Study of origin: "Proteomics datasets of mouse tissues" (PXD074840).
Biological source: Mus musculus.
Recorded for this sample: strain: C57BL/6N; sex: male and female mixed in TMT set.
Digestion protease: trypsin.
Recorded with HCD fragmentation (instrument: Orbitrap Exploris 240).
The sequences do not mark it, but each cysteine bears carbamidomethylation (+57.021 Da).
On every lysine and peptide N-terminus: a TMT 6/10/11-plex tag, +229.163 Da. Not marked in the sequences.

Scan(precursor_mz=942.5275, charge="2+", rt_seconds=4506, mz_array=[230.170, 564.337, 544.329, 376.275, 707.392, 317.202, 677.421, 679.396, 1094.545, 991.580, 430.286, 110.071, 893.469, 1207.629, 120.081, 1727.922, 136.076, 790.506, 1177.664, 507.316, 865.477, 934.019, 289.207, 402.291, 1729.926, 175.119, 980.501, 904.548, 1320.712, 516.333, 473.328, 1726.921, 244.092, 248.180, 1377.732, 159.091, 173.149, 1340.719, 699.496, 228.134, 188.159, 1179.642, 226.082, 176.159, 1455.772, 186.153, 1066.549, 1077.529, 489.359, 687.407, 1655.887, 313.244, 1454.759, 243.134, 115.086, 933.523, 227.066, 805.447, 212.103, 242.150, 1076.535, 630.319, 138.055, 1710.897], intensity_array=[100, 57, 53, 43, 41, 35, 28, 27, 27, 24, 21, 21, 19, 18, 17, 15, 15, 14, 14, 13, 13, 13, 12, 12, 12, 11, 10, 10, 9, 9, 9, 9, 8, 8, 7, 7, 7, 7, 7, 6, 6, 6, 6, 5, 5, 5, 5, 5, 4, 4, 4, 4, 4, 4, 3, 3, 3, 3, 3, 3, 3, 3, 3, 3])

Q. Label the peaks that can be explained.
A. y1 +K = 376.275, y2 +M = 507.316, y3 +G = 564.337, y4 +L = 677.421, y5 +L = 790.506, y6 +N = 904.548, y7 +S = 991.580, y8 +W = 1177.664, y9 +Y = 1340.719, y10 +N = 1454.759, b1 +S = 317.202, b2 +L = 430.286, b3 +N = 544.329, b4 +Y = 707.392, b5 +W = 893.469, b6 +S = 980.501, b7 +N = 1094.545, b8 +L = 1207.629, b9 +L = 1320.712, b10 +G = 1377.732, b7-H2O = 1076.535, a1 = 289.207, a2 = 402.291, a3 = 516.333, a4 = 679.396, a5 = 865.477, a7 = 1066.549, p-H2O++ = 933.523, p-NH3++ = 934.019, LN internal = 228.134, imm. Y = 136.076, imm. W = 159.091, tag ion = 230.170, y10 isotope = 1455.772

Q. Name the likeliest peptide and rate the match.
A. {"SLNYWSNLLGMK": 0.99}

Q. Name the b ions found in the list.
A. b1, b2, b3, b4, b5, b6, b7, b8, b9 and b10.

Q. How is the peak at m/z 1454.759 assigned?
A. At m/z 1454.759 the ion is y10, which denotes the last 10 residues (NYWSNLLGMK), charge 1+.

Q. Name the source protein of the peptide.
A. Glyoxalase domain-containing protein 4 (Glod4, Q9CPV4), residues 151 to 162.

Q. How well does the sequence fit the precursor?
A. Expected m/z 942.5263; deviation +1.3 ppm.